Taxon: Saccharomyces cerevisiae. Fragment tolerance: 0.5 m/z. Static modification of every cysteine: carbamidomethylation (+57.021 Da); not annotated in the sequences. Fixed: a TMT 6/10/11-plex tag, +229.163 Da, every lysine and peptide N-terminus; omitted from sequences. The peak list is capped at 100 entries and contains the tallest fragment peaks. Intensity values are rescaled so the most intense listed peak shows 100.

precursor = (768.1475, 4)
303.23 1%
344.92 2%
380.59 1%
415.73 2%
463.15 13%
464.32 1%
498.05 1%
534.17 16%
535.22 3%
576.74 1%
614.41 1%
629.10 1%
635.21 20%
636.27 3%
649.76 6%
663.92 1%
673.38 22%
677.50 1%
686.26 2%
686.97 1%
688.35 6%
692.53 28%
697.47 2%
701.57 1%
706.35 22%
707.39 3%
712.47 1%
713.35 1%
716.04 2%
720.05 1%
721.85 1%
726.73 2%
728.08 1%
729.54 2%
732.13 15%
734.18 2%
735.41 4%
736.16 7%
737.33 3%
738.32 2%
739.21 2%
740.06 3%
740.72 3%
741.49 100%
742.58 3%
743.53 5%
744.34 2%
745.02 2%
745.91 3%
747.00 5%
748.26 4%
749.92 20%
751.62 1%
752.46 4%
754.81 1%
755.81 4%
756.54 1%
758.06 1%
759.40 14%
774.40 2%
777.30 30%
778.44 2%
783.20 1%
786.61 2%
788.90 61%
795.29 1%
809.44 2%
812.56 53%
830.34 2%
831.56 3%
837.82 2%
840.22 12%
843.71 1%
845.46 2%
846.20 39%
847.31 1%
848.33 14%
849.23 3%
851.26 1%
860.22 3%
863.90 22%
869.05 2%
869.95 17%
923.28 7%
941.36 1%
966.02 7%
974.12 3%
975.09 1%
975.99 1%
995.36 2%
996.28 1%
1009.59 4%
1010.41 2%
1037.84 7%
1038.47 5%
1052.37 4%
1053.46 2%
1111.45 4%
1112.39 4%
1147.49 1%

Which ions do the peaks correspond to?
[(463.15, "y3 +CQR"), (534.17, "y4 +A"), (635.21, "y5 +T"), (706.35, "y6 +A"), (777.30, "y7 +A"), (848.33, "y8 +A"), (995.36, "y9 +F"), (1052.37, "y10 +G"), (759.40, "b3 +DGK"), (974.12, "b15++"), (1009.59, "b16++ +A"), (673.38, "b16+++"), (692.53, "b17+++ +G"), (1111.45, "b18++ +F"), (788.90, "b20+++ +AA"), (812.56, "b21+++ +A"), (846.20, "b22+++ +T"), (869.95, "b23+++ +A"), (688.35, "y6-H2O"), (830.34, "y8-H2O"), (741.49, "b18+++ or b3-H2O"), (464.32, "y3 iso1"), (535.22, "y4 iso1"), (636.27, "y5 iso1"), (707.39, "y6 iso1"), (778.44, "y7 iso1"), (849.23, "y8 iso1"), (996.28, "y9 iso1"), (1053.46, "y10 iso1")]

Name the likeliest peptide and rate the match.
DGKRSPQVFASSGGNAGFAAATACQR, 99%

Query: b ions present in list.
b3, b15, b16, b17, b18, b20, b21, b22 and b23.

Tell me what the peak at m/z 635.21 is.
The ion at m/z 635.21 is y5, corresponding to the last 5 residues (TACQR), charge 1+.